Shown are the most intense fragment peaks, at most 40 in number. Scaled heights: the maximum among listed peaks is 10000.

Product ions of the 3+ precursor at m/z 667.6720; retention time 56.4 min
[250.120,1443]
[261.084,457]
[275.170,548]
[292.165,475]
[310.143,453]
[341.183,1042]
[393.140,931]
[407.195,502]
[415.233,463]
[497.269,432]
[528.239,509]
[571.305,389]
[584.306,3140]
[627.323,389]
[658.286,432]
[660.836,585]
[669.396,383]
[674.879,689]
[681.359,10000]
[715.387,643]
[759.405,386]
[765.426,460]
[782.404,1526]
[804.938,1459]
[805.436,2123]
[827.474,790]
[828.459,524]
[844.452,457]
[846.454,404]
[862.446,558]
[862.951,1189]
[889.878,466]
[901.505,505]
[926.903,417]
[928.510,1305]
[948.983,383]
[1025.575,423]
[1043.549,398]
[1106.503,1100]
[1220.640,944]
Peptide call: NYDPYKPLDITPPPDQK - 99%
Modifications: none
Error: +2.5 ppm
Intensity explained: 69%
Bonds covered: 9 of 16
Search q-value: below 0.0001
Protein: Protein mono-ADP-ribosyltransferase PARP4 (PARP4, Q9UKK3)
Position in protein: 91-107
Taxon: Homo sapiens
Measured neutral mass: 1999.994 Da
Residues whose order the peaks leave open: N1-Y2, P4-Y5, P7-D9, P13-D15, Q16-K17
Fragment annotation:
mz,ion
250.120,a2
261.084,b2-NH3
275.170,y2
292.165,internal-YK
341.183,y6++
393.140,b3
407.195,internal-PPPD
584.306,y5
660.836,b11++
674.879,y12++
681.359,y6
782.404,y7
804.938,y14++
805.436,y14++ isotope
862.446,y15++
1106.503,b9
1220.640,y11

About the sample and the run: The sample analysed here came from Homo sapiens. The sample: material: cerebral cortex; clinical group: Alzheimer disease; extract: sarkosyl-insoluble fraction. The enzyme used for digestion was trypsin. Mass spectrometer: timsTOF Pro.